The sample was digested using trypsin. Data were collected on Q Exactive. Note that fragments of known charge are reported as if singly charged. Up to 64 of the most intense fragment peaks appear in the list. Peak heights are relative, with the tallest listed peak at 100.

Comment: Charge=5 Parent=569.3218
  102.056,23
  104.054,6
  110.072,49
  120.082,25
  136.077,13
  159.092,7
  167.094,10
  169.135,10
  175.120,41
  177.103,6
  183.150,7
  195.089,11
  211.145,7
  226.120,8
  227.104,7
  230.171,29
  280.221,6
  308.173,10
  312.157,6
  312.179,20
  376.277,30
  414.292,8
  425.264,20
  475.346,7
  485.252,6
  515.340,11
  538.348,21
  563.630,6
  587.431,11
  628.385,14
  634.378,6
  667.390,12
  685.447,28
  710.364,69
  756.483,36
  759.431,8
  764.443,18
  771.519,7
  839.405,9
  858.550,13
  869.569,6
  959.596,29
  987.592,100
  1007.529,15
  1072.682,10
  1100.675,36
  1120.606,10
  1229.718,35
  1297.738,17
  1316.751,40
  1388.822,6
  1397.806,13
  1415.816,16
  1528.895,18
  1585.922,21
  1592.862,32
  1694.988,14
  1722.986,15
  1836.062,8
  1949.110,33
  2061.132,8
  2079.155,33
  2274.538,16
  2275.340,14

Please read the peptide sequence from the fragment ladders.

Precursor m/z = 569.3218, charge = 5+, neutral mass = 2841.573 Da.

Take water plus a proton (19.018) as the start and read the y series from the C-terminus:
y1 175.120: +156.102 = R
y2 312.179: +137.059 = H
y3 425.264: +113.085 = L/I
y4 538.348: +113.084 = L/I
y5 667.390: +129.042 = E
y6 764.443: +97.053 = P
y8 1007.529: +243.086 = possibly D + Q, or E + N, or G + W (order not shown)
y9 1120.606: +113.077 = L/I
Interval from the last y ion to the full peptide (MH+): 1721.97 = a gap that this step does not resolve

Reading from the N-terminal end, the b series starts at a proton (1.007):
b1 587.431: +586.424 = K(+229.16) with the terminal +229.16
b3 771.519: +184.088 = possibly P + S (order not shown)
b4 858.550: +87.031 = S
b5 987.592: +129.042 = E
b6 1100.675: +113.083 = L/I
b7 1229.718: +129.043 = E
b8 1316.751: +87.033 = S
b9 1415.816: +99.065 = V
b10 1528.895: +113.079 = L/I
b11 1585.922: +57.027 = G
b12 1722.986: +137.064 = H
b13 1836.062: +113.076 = L/I
b15 2079.155: +243.093 = possibly D + Q, or E + N, or G + W (order not shown)

Reading, N- to C-terminus: (+229.16)-K(+229.16)<184.088>SELESVLGHL<243.093>PELLHR (unresolved stretches are given as masses). Read L as L or I.

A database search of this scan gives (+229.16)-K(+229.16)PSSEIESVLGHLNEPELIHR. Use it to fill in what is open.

184.088 Da is PS, whose residues add up to 184.085.
243.093 Da is NE, whose residues add up to 243.086.
Its calculated mass is 2841.575 Da, and the precursor gives 2841.573.

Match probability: 99%
Marked peaks: 102.056: Imm-E | 110.072: Imm-H | 167.094: internal GH-CO | 175.120: y(1) | 195.089: internal GH | 227.104: internal EP | 230.171: cleaved tag | 308.173: internal LGH | 312.179: y(2) | 425.264: y(3) | 538.348: y(4) | 587.431: b(1) | 667.390: y(5) | 764.443: y(6) | 771.519: b(3) | 858.550: b(4) | 959.596: a(5) | 987.592: b(5) | 1007.529: y(8) | 1072.682: a(6) | 1100.675: b(6) | 1120.606: y(9) | 1229.718: b(7) | 1316.751: b(8) | 1397.806: b(9)-H2O | 1415.816: b(9) | 1528.895: b(10) | 1585.922: b(11) | 1694.988: a(12) | 1722.986: b(12) | 1836.062: b(13) | 2061.132: b(15)-H2O | 2079.155: b(15)